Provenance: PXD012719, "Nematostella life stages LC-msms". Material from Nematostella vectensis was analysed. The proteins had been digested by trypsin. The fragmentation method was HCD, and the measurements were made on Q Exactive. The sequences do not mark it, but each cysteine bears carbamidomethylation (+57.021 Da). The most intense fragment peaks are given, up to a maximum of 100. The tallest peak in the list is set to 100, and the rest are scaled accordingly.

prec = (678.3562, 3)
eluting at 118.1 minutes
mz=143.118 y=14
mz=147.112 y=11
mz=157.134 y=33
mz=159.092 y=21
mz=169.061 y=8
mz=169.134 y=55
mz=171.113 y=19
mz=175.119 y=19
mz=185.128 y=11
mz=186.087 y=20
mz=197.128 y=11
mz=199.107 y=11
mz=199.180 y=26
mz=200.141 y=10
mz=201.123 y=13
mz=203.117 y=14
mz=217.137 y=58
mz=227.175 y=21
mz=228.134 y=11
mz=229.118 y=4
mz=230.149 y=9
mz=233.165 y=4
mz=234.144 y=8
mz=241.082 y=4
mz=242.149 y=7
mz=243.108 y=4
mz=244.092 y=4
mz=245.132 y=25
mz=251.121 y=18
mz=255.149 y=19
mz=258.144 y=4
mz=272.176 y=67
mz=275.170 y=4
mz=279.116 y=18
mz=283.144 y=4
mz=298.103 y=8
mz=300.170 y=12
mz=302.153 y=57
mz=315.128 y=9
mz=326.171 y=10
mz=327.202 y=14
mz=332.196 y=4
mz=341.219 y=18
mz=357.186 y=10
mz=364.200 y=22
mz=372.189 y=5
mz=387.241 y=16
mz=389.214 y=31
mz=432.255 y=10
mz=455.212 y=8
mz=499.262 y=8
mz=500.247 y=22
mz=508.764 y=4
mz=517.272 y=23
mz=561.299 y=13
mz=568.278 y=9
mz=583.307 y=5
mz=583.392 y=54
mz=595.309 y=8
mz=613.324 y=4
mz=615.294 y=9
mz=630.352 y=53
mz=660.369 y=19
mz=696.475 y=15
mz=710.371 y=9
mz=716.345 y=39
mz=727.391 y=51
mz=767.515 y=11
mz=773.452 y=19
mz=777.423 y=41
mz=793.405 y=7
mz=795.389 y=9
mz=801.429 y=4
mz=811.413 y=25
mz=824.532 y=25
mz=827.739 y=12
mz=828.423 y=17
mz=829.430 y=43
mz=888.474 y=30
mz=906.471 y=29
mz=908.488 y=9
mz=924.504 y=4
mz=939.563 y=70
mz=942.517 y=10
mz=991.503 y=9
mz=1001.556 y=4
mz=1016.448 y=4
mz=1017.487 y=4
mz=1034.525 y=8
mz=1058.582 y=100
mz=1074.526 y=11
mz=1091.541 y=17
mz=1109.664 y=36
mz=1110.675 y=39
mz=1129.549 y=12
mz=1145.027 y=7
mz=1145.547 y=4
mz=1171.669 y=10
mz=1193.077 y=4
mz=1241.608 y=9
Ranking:
1. TPTTSLDLLGQEFLQNQK (confident)
Modified residues: none
Error: -0.4 ppm
Matched intensity: 25%
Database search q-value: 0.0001
Precursor neutral mass: 2032.047 Da
Order taken from the database: T1-P2, T3-D7
Assigned peaks: 147.112 (y(1) +K), 275.170 (y(2) +Q), 389.214 (y(3) +N), 517.272 (y(4) +Q), 630.352 (y(5) +L), 777.423 (y(6) +F), 906.471 (y(7) +E), 1034.525 (y(8) +Q), 1091.541 (y(9) +G), 199.107 (b(2) +TP), 716.345 (b(7)), 829.430 (b(8) +L), 942.517 (b(9) +L), 258.144 (y(2)-NH3), 372.189 (y(3)-NH3), 499.262 (y(4)-H2O), 500.247 (y(4)-NH3), 613.324 (y(5)-NH3), 508.764 (y(8)-H2O^2), 1074.526 (y(9)-NH3), 583.307 (b(6)-H2O), 811.413 (b(8)-H2O), 924.504 (b(9)-H2O), 171.113 (a(2)), 801.429 (a(8)), 315.128 (GQE internal), 615.294 (PTTSLD internal)